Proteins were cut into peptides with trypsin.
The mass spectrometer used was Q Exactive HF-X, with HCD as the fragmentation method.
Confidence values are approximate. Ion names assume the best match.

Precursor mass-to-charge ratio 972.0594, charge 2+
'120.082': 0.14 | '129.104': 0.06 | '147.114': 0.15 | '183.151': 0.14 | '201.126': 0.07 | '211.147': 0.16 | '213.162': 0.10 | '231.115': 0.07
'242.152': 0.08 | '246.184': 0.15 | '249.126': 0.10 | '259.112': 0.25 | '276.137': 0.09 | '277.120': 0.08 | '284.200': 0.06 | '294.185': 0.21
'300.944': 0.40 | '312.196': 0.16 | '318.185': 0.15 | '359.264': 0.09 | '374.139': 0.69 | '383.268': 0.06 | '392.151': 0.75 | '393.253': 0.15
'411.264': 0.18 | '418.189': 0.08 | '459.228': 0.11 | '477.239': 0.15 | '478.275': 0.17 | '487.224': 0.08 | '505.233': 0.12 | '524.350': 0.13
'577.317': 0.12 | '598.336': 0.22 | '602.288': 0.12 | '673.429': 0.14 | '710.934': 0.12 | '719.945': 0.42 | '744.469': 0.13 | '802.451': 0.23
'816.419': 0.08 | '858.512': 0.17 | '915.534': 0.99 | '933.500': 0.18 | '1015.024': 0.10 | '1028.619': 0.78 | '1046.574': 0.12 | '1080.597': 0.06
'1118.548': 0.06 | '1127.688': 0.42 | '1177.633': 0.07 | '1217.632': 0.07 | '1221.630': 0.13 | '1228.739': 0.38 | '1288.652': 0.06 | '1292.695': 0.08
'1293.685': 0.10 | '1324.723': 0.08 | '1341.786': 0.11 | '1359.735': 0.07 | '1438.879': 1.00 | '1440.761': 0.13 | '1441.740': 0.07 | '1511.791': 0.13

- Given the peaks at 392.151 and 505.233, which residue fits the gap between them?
  Observed difference: 113.082. Matching residue: leucine or isoleucine (L/I). Residue mass: 113.084.

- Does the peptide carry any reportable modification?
  None to report.

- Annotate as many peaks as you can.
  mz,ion
147.11,y1 +K
246.18,y2 +V
359.26,y3 +I
673.43,y6 +SNL
744.47,y7 +A
858.51,y8 +N
915.53,y9 +G
1028.62,y10 +L
1127.69,y11 +V
1228.74,y12 +T
1438.88,y14 +PL
719.95,y14++
277.12,b2 +EF
392.15,b3 +D
505.23,b4 +L
602.29,b5 +P
816.42,b7 +LT
129.10,y1-H2O
710.93,y14-H2O++
259.11,b2-H2O
374.14,b3-H2O
487.22,b4-H2O
249.13,a2
477.24,a4
183.15,internal LP-CO
201.13,internal TV
211.15,internal LP
213.16,internal VL
294.19,internal PLT-H2O
312.20,internal PLT
411.26,internal PLTV
524.35,internal PLTVL
120.08,Imm-F

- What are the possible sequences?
  1. EFDLPLTVLGNASNLIVK 99%

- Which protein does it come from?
  UDP-N-acetylenolpyruvoylglucosamine reductase (murB, A0A2R8A315, Carnobacterium divergens), residues 54 to 71.

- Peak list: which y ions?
  y1, y2, y3, y6, y7, y8, y9, y10, y11, y12 and y14.

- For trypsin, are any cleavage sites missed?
  There are none.